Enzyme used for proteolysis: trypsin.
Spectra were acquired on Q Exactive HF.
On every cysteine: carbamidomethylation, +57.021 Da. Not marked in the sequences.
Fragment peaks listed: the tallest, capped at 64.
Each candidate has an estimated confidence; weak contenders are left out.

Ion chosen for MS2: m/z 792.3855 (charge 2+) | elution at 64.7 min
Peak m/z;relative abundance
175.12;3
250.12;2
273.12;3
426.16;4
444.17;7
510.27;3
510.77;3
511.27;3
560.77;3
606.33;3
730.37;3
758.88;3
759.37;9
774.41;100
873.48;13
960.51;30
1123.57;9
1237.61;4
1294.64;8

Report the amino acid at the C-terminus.
R, that is, arginine.

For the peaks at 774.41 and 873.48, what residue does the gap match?
The spacing comes out at 99.07. That corresponds to valine (V), residue mass 99.07.

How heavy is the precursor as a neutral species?
Result 1582.756 Da; calc: (m/z − 1.00728) × 2.

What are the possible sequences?
STTGNYSVPAATGTTR
How sure: near certain

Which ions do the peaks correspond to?
y1 175.12
internal-TGN 273.12
b5-NH3 444.17
y6 606.33
y8 774.41
y9 873.48
y10 960.51
y11 1123.57
y12 1237.61
y13 1294.64

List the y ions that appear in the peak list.
y1, y6, y8, y9, y10, y11, y12 and y13.

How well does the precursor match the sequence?
The calculated m/z equals 792.3866; accordingly, the error equals -1.4 ppm.

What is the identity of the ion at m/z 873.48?
The identity of the m/z 873.48 peak is y9: the last 9 residues (VPAATGTTR), charge 1+.